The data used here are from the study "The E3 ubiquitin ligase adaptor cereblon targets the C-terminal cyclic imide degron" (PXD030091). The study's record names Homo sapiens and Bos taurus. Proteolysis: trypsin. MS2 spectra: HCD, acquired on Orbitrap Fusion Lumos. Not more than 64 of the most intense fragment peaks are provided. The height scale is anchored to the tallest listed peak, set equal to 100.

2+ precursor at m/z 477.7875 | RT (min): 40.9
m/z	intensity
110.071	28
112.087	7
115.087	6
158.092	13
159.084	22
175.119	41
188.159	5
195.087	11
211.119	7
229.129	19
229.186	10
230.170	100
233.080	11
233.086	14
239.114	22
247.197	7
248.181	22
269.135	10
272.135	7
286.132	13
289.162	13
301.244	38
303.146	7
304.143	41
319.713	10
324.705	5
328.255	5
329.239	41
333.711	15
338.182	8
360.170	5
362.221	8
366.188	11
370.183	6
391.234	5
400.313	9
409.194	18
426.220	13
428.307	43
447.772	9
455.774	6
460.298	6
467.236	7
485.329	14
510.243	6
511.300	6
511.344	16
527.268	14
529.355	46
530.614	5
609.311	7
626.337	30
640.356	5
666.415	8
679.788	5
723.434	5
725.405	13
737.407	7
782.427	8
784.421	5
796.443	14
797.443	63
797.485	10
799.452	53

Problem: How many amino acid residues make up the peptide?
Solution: It contains 7 residues.

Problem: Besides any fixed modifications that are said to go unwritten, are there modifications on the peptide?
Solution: Yes, modified as follows: a TMT 6/10/11-plex tag on the N-terminus.

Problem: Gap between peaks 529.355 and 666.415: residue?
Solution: The distance between the peaks is 137.060, which fits the residue mass of histidine (H), 137.059.

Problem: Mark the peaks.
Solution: immonium H at 110.071; immonium R-NH3 at 112.087; y1-NH3 at 158.092; y1 at 175.119; int(HG) at 195.087; int(TH-CO) at 211.119; cleaved tag at 230.170; int(TH) at 239.114; y3-NH3 at 272.135; y3 at 289.162; a1 at 301.244; b4-H2O^2 at 324.705; b1 at 329.239; b4^2 at 333.711; int(VTH) at 338.182; b5^2 at 362.221; a2 at 400.313; y4-NH3 at 409.194; y4 at 426.220; b2 at 428.307; y5-NH3 at 510.243; b3-H2O at 511.344; y5 at 527.268; b3 at 529.355; y6-NH3 at 609.311; y6 at 626.337; b4 at 666.415; b5 at 723.434

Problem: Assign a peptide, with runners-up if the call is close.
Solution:
1. [+229.1629]-VVTHGGR | 0.99